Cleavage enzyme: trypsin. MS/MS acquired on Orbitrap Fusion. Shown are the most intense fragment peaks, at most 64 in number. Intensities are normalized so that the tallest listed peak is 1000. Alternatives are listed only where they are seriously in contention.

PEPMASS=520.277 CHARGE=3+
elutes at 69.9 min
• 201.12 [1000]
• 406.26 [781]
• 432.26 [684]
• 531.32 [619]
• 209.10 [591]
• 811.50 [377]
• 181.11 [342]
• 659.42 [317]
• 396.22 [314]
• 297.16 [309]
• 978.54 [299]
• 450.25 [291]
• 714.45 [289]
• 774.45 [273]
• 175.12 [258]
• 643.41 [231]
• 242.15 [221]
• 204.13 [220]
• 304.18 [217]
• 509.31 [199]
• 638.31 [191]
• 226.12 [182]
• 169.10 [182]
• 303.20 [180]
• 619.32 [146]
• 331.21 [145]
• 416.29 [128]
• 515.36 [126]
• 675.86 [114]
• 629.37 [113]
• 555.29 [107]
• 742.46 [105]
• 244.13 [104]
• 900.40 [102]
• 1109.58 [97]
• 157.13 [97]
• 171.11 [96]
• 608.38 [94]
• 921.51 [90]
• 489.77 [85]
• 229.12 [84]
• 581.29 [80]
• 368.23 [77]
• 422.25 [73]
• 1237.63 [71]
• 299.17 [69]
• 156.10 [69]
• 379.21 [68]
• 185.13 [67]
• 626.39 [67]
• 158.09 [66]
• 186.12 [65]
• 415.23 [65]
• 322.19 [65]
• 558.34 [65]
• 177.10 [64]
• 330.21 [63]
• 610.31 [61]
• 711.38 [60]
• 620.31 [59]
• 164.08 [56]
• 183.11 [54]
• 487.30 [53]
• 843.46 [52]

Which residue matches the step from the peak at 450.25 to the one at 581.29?
Here the gap is 131.04, a match for methionine (M) with its residue mass of 131.04.

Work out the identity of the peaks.
175.12	y1 +R
331.21	y3 +GV
432.26	y4 +T
531.32	y5 +V
659.42	y6 +K
330.21	y6 2+
774.45	y7 +D
921.51	y8 +F
978.54	y9 +G
489.77	y9 2+
1109.58	y10 +M
555.29	y10 2+
1237.63	y12 +GA
619.32	y12 2+
675.86	y13 2+ +L
711.38	y14 2+ +A
209.10	b2 +HA
322.19	b3 +L
379.21	b4 +G
450.25	b5 +A
581.29	b6 +M
638.31	b7 +G
900.40	b9 +FD
158.09	y1-NH3
415.23	y4-NH3
610.31	y12-H2O 2+
304.18	b3-H2O
181.11	a2
422.25	a5
157.13	AL-CO internal
171.11	LG internal
183.11	VT-H2O internal
185.13	AL internal
201.12	VT internal
242.15	ALG internal
244.13	DK internal

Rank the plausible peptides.
HALGAMGFDKVTGVR
ID confidence: confident, 99%
Other contenders: nothing close

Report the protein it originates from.
Phosphoribosylformylglycinamidine synthase subunit PurS (purS, Q5LS80, Ruegeria pomeroyi), residues 23 to 37.

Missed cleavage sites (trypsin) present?
Number missed: 1, directly after K10.

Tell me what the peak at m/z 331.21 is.
That's y3 at m/z 331.21, in other words the last 3 residues (GVR), charge 1+.

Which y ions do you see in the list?
y1, y3, y4, y5, y6, y7, y8, y9, y10, y12, y13 and y14.